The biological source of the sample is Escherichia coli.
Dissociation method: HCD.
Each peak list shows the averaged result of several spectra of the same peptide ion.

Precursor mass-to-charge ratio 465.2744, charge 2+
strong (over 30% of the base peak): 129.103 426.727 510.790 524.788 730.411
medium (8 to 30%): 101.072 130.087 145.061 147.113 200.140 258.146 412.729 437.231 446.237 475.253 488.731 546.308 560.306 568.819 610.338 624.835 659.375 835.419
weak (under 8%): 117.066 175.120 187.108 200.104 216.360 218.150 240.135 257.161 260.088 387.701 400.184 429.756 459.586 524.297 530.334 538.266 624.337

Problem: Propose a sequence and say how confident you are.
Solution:
1) AKAEAQIAK 0.99

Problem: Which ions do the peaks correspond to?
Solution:
mz,ion
147.113,y1 +K
218.150,y2 +A
530.334,y5 +AQI
659.375,y6 +E
730.411,y7 +A
429.756,y8²⁺ +K
200.140,b2 +AK
129.103,y1-H2O
130.087,y1-NH3
101.072,Imm-Q

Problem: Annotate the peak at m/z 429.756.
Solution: m/z 429.756 is assigned as y8²⁺, that is, the last 8 residues (KAEAQIAK), charge 2+.

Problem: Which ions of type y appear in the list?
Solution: y1, y2, y5, y6, y7 and y8.

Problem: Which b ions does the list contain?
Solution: b2.